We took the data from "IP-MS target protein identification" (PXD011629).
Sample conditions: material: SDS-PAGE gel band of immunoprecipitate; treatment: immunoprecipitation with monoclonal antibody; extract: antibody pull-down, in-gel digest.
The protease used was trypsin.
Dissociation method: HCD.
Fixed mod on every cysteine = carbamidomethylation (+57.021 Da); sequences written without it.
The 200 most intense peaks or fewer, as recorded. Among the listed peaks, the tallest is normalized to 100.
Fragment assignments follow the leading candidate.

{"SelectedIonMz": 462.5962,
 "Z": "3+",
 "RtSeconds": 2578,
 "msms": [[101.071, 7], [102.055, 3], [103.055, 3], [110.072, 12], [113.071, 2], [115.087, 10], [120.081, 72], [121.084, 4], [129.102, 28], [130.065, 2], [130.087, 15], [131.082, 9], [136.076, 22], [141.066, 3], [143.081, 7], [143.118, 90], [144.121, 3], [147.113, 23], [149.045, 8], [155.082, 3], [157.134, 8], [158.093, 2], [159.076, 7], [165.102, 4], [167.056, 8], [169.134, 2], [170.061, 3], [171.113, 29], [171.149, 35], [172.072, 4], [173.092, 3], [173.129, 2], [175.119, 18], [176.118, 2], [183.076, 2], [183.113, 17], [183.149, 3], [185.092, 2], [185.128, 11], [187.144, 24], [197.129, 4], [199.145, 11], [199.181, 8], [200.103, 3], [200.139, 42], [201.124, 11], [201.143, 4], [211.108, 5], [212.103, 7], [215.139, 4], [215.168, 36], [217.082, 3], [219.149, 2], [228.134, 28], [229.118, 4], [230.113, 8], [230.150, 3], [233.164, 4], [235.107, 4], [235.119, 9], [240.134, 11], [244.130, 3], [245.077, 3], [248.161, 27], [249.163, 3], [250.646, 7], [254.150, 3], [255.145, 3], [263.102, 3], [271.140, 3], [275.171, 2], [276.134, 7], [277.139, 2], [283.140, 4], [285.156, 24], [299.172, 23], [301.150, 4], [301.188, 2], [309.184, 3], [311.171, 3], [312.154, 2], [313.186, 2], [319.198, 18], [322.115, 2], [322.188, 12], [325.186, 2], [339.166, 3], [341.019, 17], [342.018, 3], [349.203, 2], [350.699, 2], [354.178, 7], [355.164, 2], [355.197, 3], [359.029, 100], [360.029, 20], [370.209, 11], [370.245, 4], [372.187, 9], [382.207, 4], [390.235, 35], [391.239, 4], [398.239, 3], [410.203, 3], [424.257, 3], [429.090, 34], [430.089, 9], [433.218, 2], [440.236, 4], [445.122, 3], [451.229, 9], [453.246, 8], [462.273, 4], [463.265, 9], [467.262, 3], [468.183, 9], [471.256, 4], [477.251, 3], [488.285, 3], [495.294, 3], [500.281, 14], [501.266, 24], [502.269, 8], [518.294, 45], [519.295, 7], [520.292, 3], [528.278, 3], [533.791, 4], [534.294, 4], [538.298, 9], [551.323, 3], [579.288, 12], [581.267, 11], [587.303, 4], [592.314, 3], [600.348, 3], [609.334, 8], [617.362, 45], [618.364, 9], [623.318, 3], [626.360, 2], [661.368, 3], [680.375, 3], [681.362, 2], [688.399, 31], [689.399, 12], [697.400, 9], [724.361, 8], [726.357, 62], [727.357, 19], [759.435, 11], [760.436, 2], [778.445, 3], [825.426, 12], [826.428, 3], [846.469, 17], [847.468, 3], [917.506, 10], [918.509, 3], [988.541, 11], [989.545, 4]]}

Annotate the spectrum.
101.071 -> imm Q; 129.102 -> y1-H2O; 130.087 -> y1-NH3; 143.118 -> a2; 144.121 -> a2 isotope; 147.113 -> y1; 171.113 -> b2; 212.103 -> internal AAS-H2O; 230.113 -> internal AAS; 230.150 -> y2-H2O; 244.130 -> internal AAT; 248.161 -> y2; 249.163 -> y2 isotope; 250.646 -> y5-H2O²⁺; 271.140 -> internal QAA; 285.156 -> b3; 299.172 -> internal NIA; 301.150 -> internal AASA; 301.188 -> y3-H2O; 309.184 -> y6²⁺; 319.198 -> y3; 370.209 -> internal NIAA; 370.245 -> a4; 372.187 -> internal QAAT; 390.235 -> y4; 391.239 -> y4 isotope; 398.239 -> b4; 500.281 -> y5-H2O; 501.266 -> y5-NH3; 502.269 -> y5-NH3 isotope; 518.294 -> y5; 519.295 -> y5 isotope; 551.323 -> y12²⁺; 609.334 -> b7-H2O; 617.362 -> y6; 618.364 -> y6 isotope; 680.375 -> b8-H2O; 681.362 -> b8-NH3; 688.399 -> y7; 689.399 -> y7 isotope; 759.435 -> y8; 760.436 -> y8 isotope; 846.469 -> y9; 847.468 -> y9 isotope; 917.506 -> y10; 918.509 -> y10 isotope; 988.541 -> y11; 989.545 -> y11 isotope

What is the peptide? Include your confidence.
GLNIAASAAVQAATK (0.99)

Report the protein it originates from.
Receptor expression-enhancing protein 4 (REEP4, Q9H6H4, Homo sapiens), residues 125 to 139.

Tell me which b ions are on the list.
b2, b3 and b4.